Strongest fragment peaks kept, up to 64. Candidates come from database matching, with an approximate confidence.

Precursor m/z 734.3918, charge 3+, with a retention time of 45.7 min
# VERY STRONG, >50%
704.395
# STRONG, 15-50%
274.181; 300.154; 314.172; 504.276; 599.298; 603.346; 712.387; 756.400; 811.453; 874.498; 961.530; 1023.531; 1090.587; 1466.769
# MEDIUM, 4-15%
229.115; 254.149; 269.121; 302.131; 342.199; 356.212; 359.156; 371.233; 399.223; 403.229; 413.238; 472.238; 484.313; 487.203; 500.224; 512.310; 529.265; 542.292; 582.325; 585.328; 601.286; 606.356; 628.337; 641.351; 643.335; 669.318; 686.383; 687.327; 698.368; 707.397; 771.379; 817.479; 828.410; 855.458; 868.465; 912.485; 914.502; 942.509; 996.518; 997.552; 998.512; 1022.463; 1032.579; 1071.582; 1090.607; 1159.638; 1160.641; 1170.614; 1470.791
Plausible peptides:
1. LDAVLEAVTEAGASGLTVTEVR [99%]
Modified residues: none
Elemental formula: C94H161N25O35
Backbone bonds with an ion: 16 of 21
From protein: Nitrogen regulatory protein P-II (glnC, A0A0H3C637)
Location: 13-34
Organism: Caulobacter vibrioides
Observed mass: 2200.154 Da
Order not fixed by the main ion series: L1-D2, T9-E10, A11-G12, E20-R22
Identified fragments: b2 = 229.115 | b3 = 300.154 | internal LEA = 314.172 | internal VLE = 342.199 | internal TEAG = 359.156 | b4 = 399.223 | y3 = 403.229 | internal AVLE = 413.238 | a5 = 484.313 | y4 = 504.276 | b5 = 512.310 | y5-H2O = 585.328 | y5 = 603.346 | b6 = 641.351 | y6-H2O = 686.383 | y6 = 704.395 | b7 = 712.387 | b8 = 811.453 | y7 = 817.479 | y8 = 874.498 | y19-H2O^2 = 942.509 | y9 = 961.530 | b10-H2O = 1023.531 | y10 = 1032.579 | y11-H2O = 1071.582 | y12 = 1160.641

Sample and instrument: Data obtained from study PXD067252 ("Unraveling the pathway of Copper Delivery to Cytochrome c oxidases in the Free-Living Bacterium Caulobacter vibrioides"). Sample species: Caulobacter vibrioides NA1000. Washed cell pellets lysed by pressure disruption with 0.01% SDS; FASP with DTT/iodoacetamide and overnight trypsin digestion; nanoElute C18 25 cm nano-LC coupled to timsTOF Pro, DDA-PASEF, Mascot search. Proteolysis was carried out with trypsin. The mass spectrometer used for acquisition was timsTOF Pro.